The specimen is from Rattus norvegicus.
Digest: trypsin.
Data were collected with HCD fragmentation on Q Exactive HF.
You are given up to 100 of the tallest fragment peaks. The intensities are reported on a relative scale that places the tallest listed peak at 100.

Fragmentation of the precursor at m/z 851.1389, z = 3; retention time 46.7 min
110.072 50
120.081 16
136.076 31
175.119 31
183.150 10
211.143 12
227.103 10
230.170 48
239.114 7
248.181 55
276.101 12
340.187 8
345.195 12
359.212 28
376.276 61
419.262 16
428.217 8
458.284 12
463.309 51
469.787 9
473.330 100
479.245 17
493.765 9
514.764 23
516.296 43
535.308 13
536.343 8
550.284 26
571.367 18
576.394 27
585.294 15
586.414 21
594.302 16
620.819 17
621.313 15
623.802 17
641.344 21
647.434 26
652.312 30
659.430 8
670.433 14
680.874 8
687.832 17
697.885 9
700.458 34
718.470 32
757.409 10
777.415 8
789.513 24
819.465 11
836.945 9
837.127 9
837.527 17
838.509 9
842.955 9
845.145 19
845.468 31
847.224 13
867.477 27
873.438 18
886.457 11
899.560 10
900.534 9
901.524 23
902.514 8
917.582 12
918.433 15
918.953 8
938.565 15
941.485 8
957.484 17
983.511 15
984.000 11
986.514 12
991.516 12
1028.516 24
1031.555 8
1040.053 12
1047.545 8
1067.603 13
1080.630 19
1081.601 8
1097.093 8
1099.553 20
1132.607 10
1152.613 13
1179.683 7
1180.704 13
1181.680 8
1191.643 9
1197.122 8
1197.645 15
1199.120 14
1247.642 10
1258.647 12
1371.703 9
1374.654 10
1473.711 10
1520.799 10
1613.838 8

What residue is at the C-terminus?
It is lysine (K).

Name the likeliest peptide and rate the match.
1. [TMT6plex]-EPVC[Carbamidomethyl]SALNSAILETHNLPK[TMT6plex] (98%)

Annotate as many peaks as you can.
110.072: imm H, 230.170: cleaved tag, 359.212: b1, 376.276: y1, 419.262: y5++, 469.787: y6++, 473.330: y2, 586.414: y3, 700.458: y4, 837.527: y5, 845.145: precursor-H2O+++, 845.468: precursor-NH3+++, 873.438: b6, 938.565: y6, 983.511: b16++, 986.514: b7, 1040.053: b17++, 1067.603: y7, 1097.093: y18++, 1180.704: y8, 1258.647: b10, 1371.703: b11, 1613.838: b13
Likely co-fragmented peptide: [TMT6plex]-NINADEAAAM[Oxidation]GAVYQAAALSK[TMT6plex] (3+, m/z 851.79): 463.309: y2, 576.394: y3, 647.434: y4, 718.470: y5, 757.409: b5, 957.484: b7, 1080.630: y8, 1099.553: b9, 1374.654: b12